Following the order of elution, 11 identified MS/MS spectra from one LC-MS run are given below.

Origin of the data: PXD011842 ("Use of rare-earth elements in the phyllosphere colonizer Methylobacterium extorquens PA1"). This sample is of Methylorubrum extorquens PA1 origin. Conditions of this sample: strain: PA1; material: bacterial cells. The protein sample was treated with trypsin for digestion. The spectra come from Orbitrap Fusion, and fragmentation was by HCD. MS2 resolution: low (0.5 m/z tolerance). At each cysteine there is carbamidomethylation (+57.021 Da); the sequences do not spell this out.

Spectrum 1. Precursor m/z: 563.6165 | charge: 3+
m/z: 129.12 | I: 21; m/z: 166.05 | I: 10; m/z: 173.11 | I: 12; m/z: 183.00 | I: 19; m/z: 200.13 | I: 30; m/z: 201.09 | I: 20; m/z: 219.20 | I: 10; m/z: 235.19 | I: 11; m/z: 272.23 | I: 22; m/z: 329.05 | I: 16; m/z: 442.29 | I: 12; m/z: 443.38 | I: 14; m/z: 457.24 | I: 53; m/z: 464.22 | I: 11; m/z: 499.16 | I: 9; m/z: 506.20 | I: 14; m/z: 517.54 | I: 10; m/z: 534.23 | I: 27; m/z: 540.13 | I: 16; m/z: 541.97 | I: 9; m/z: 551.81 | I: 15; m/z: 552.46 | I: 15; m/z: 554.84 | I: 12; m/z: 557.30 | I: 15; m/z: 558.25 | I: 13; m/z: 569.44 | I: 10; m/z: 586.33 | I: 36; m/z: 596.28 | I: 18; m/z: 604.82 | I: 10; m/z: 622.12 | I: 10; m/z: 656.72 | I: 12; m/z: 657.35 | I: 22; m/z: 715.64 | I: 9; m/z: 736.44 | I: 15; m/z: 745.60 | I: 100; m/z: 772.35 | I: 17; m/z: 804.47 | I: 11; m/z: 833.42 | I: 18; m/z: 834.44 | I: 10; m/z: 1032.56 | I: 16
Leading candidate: AQFDRGEIDAEGKPR
Assignment confidence: 0.99
Annotated peaks: b(2)-NH3 (183.00), b(2) (200.13), y(2) (272.23), y(8)(2+) (443.38), y(4) (457.24), y(14)(3+) (540.13), b(10)(2+) (552.46), y(5) (586.33), y(6) (657.35), y(13)-H2O(2+) (736.44), y(13)(2+) (745.60), y(7) (772.35), b(7) (804.47), b(9) (1032.56)

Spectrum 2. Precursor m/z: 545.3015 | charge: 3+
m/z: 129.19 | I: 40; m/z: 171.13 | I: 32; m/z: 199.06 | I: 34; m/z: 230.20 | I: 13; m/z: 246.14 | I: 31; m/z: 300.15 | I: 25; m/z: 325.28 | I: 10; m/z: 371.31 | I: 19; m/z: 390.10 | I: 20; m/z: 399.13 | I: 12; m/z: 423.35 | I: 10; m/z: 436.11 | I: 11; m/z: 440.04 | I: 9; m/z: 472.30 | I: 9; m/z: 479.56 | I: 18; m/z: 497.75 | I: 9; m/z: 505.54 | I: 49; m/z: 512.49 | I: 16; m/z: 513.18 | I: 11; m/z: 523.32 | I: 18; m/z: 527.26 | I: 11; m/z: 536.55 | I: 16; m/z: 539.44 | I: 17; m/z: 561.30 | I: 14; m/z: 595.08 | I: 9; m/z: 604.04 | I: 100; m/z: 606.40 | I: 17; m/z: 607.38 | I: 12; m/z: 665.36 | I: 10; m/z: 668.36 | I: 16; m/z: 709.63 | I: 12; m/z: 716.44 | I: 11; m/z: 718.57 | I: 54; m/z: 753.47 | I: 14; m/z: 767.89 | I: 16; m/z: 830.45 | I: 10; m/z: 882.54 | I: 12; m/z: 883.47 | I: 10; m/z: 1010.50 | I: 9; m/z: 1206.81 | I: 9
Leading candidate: VVTKPVKEFTDSAGR
Assignment confidence: 0.99
Annotated peaks: a(2) (171.13), b(2) (199.06), b(3) (300.15), y(4) (390.10), y(13)(3+) (479.56), y(5) (505.54), y(14)(3+) (512.49), precursor-H2O(3+) (539.44), y(11)-H2O(2+) (595.08), y(11)(2+) (604.04), y(6) (606.40), y(12)(2+) (668.36), y(13)-H2O(2+) (709.63), y(13)(2+) (718.57), y(7) (753.47), y(14)(2+) (767.89), y(8) (882.54), y(9) (1010.50), y(11) (1206.81)

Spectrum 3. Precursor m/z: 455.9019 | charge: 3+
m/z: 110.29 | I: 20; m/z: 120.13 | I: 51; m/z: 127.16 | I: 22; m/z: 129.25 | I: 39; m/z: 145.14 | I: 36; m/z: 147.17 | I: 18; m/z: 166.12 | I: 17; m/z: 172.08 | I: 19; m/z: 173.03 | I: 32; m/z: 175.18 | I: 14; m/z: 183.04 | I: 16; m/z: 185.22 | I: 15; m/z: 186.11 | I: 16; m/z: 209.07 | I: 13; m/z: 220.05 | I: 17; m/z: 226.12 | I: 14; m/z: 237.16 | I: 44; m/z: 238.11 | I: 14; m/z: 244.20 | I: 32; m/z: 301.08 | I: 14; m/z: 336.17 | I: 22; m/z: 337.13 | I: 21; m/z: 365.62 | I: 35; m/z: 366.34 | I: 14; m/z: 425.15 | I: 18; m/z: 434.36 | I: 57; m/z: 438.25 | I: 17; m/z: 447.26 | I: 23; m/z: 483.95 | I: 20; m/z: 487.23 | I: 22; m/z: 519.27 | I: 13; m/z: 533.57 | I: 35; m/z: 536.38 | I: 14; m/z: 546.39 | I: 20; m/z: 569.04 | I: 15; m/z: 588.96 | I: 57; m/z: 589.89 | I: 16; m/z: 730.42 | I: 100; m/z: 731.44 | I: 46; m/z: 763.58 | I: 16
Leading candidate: DGQVVHPNFQPK
Assignment confidence: 0.99
Annotated peaks: immonium H (110.29), immonium F (120.13), y(1)-H2O (129.25), a(2) (145.14), y(1) (147.17), b(2) (173.03), y(2)-H2O (226.12), y(2) (244.20), b(3) (301.08), y(6)(2+) (365.62), y(7)(2+) (434.36), y(8)(2+) (483.95), y(4) (519.27), y(9)(2+) (533.57), y(6) (730.42), y(6) iso1 (731.44)

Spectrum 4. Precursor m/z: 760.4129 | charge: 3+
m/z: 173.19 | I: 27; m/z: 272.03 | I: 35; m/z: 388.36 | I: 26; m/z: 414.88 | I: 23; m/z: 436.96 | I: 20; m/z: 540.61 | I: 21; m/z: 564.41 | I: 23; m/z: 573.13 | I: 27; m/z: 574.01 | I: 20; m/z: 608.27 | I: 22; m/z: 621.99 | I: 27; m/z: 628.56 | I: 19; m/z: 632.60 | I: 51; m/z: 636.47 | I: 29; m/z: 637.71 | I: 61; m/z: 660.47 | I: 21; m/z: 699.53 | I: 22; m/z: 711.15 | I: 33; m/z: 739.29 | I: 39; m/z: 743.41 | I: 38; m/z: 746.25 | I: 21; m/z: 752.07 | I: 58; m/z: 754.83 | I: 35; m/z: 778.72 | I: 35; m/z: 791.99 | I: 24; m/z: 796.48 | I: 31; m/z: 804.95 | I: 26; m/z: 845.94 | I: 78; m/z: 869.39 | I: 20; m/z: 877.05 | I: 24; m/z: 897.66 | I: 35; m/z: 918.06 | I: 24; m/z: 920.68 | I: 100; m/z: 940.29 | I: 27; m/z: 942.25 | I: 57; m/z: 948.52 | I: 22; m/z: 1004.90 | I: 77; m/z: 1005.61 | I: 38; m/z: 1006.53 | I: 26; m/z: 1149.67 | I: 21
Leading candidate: LATVGFGGRREEVEAAPVPAPR
Assignment confidence: 0.90
Annotated peaks: y(2) (272.03), b(11)(2+) (573.13), b(12)-H2O(2+) or b(7)-H2O (628.56), y(18)(3+) or y(12)(2+) (632.60), y(6) (636.47), b(12)(2+) (637.71), y(13)(2+) (711.15), precursor-H2O(3+) (754.83), y(8) (778.72), y(16)(2+) (845.94), b(18)(2+) (920.68), b(20)(2+) (1004.90)

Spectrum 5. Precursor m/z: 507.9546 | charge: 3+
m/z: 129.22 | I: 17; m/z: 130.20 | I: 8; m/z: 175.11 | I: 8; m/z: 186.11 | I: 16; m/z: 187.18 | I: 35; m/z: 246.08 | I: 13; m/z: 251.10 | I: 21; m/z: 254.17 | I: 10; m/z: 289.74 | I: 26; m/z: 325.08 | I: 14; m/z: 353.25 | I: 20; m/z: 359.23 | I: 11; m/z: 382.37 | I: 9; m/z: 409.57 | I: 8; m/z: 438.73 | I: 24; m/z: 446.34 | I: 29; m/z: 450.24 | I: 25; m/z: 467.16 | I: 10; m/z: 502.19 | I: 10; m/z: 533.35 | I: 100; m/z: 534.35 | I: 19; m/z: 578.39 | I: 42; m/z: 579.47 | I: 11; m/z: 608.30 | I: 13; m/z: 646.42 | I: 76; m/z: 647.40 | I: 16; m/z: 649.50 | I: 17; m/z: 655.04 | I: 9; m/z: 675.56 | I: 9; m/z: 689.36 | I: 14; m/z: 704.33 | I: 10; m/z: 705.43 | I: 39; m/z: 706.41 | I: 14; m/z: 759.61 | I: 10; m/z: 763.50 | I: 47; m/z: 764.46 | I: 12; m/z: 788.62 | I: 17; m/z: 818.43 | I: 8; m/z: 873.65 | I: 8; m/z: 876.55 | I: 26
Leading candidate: HLGAAQANLLSGTLR
Assignment confidence: 0.99
Annotated peaks: y(1) (175.11), b(2) (251.10), b(6)(2+) (289.74), b(8)(2+) (382.37), b(9)(2+) (438.73), y(4) (446.34), b(5) (450.24), precursor-H2O(3+) (502.19), y(5) (533.35), y(5) iso1 (534.35), b(6) (578.39), b(6) iso1 (579.47), y(6) (646.42), y(6) iso1 (647.40), b(7) (649.50), y(7) (759.61), b(8) (763.50), b(8) iso1 (764.46), y(8) (873.65), b(9) (876.55)

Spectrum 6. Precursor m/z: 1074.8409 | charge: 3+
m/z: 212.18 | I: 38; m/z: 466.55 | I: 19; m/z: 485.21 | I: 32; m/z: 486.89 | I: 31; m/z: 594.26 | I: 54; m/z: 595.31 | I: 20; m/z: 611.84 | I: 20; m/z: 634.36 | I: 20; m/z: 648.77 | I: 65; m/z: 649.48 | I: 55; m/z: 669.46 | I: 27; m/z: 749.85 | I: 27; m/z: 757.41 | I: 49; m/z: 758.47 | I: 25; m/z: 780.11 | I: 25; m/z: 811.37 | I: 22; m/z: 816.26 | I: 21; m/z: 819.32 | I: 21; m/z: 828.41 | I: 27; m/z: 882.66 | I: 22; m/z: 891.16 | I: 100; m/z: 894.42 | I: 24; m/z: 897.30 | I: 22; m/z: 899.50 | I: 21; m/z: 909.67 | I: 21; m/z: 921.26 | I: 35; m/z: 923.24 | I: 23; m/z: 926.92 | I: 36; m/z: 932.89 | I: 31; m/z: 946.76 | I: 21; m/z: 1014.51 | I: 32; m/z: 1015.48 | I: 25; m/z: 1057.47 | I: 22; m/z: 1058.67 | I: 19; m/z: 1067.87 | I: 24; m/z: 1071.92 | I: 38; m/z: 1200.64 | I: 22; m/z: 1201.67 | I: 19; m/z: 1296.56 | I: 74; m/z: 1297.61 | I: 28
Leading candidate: ELPSPYSANVQGAQPTTANPNADAAYGAYQR
Assignment confidence: 0.90
Annotated peaks: y(5) (594.26), y(5) iso1 (595.31), y(12)(2+) (648.77), y(6) (757.41), y(6) iso1 (758.47), y(7)-NH3 (811.37), y(7) (828.41), y(17)(2+) (891.16), y(8) (899.50), y(9) (1014.51), y(9) iso1 (1015.48), y(12) (1296.56)

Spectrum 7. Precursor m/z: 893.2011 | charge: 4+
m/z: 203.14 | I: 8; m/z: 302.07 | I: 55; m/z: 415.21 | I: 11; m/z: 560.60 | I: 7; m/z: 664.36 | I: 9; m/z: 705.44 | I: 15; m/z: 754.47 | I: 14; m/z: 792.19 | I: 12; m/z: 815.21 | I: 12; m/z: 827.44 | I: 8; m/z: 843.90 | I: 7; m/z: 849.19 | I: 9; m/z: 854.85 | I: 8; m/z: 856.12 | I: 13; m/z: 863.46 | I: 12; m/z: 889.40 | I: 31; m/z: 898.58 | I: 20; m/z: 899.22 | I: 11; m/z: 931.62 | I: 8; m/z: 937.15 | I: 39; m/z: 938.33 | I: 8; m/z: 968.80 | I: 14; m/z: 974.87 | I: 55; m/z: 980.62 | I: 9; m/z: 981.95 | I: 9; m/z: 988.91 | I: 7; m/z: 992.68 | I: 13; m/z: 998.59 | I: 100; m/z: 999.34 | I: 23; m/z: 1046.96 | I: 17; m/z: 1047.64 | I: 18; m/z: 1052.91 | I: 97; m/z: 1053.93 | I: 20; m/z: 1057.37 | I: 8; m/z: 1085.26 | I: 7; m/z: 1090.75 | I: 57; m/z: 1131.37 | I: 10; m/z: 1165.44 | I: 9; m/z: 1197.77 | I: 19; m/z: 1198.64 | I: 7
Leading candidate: SDVIYAIDEGDKTGIREIHFIGNQAYSESTLK
Assignment confidence: 0.99
Annotated peaks: b(2) (203.14), b(3) (302.07), b(4) (415.21), y(6) (664.36), b(21)(3+) or y(21)-H2O(3+) (792.19), y(7) (827.44), y(15)(2+) (854.85), y(8) (898.58), y(25)(3+) (937.15), y(26)(3+) (974.87), b(27)(3+) or y(27)(3+) (998.59), y(28)(3+) (1052.91), b(19)(2+) (1057.37), y(11) (1197.77), y(11) iso1 (1198.64)

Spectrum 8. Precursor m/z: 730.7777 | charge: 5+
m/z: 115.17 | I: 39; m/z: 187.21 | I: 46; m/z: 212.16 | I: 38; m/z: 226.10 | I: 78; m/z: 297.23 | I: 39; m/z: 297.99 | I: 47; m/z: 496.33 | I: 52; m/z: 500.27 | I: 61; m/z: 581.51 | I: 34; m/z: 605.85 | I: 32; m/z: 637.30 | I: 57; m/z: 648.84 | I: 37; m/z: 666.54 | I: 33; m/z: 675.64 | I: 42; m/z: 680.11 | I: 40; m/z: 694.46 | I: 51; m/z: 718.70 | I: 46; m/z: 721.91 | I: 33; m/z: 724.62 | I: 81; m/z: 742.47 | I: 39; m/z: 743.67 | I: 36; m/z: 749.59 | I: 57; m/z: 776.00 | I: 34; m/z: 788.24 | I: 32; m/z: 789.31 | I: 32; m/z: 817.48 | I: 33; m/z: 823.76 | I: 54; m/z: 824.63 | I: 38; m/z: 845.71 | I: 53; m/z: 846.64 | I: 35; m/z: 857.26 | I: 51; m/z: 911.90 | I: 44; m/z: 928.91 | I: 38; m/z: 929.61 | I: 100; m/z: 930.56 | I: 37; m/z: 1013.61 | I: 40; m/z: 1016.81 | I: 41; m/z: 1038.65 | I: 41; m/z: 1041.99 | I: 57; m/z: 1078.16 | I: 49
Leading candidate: AGPAPEGGRPVAVFLHAWGAPNPQAYGAWIDHLAR
Assignment confidence: 0.90
Annotated peaks: b(3) (226.10), b(4) (297.23), y(4) (496.33), b(8) (637.30), b(22)(3+) (718.70), y(13)(2+) (749.59), b(25)(3+) (817.48), y(9) (1038.65)

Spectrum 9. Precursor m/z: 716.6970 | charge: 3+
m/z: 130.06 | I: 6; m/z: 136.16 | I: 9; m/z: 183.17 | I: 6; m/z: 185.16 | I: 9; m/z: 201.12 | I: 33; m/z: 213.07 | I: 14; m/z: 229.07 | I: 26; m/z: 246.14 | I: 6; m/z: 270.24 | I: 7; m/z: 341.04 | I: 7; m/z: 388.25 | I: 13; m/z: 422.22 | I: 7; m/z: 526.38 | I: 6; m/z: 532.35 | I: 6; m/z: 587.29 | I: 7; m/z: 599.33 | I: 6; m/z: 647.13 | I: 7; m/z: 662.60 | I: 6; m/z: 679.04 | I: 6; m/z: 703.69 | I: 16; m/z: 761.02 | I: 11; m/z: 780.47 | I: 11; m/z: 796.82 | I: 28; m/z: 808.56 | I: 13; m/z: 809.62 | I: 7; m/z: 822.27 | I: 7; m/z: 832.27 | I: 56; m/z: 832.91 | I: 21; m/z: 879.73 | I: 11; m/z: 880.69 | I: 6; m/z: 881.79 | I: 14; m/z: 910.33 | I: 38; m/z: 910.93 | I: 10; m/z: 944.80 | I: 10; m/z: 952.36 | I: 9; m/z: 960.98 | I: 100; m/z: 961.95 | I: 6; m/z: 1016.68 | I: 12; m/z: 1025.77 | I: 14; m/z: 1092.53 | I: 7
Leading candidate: VETGVAADIIEWFAEEGRR
Assignment confidence: 0.99
Annotated peaks: a(2) (201.12), b(2) (229.07), y(3) (388.25), y(10)(2+) (647.13), y(11)(2+) (703.69), y(12)(2+) (761.02), y(13)(2+) (796.82), y(14)(2+) (832.27), y(15)(2+) (881.79), y(16)(2+) (910.33), y(17)(2+) (960.98)

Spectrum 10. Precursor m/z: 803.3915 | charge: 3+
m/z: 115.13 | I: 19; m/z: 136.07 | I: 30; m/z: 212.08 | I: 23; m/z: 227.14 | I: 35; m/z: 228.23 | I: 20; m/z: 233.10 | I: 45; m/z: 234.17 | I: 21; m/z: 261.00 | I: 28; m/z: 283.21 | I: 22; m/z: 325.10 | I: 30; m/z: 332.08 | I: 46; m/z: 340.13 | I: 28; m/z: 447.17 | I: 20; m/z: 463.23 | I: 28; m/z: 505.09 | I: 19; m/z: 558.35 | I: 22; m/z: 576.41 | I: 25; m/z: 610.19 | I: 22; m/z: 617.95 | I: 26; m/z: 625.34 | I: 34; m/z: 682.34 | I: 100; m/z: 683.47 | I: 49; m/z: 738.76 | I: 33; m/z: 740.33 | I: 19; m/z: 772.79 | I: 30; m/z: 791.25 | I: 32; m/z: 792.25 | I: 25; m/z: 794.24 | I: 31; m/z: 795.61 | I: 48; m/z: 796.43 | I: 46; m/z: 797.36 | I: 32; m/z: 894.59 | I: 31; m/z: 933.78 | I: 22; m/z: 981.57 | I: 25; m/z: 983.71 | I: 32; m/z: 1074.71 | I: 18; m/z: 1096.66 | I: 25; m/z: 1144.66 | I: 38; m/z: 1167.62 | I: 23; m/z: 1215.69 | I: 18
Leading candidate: MTFTLPELPYAYDALGPYMSK
Assignment confidence: 0.90
Annotated peaks: immonium Y (136.07), b(2) (233.10), b(4)-H2O (463.23), b(5)-H2O (576.41), y(5) (625.34), y(6) (682.34), y(6) iso1 (683.47), y(13)(2+) (738.76), y(7) (795.61), b(8) (933.78), y(9) (981.57), y(10) (1144.66), y(11) (1215.69)

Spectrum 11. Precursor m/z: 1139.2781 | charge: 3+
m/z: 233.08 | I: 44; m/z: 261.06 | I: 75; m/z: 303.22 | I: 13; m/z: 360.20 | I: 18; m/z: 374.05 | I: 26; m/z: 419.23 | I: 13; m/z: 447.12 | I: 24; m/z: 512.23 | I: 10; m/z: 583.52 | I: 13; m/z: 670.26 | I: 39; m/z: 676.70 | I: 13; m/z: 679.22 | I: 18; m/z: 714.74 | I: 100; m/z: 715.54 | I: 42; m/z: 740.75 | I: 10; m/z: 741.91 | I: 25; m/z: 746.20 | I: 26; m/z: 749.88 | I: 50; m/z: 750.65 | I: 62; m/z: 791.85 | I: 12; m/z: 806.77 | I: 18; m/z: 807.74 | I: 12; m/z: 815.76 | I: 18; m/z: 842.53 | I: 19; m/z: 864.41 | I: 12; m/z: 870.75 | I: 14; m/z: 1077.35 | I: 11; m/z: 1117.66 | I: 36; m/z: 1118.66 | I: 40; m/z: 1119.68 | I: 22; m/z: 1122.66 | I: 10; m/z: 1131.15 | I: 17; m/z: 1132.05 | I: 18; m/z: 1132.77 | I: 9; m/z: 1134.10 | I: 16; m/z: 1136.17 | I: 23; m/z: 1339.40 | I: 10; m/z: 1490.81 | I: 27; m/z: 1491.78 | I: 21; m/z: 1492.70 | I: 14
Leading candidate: FIVSPGLTAPLTEAALTSGVPYLPGVATSADIMR
Assignment confidence: 0.90
Annotated peaks: a(2) (233.08), b(2) (261.06), y(5)(2+) (303.22), b(3) (360.20), y(3) (419.23), b(4) (447.12), b(7) (714.74), y(14)(2+) (746.20), y(8) (864.41), y(11) (1117.66), y(14) (1490.81), y(14) iso1 (1491.78)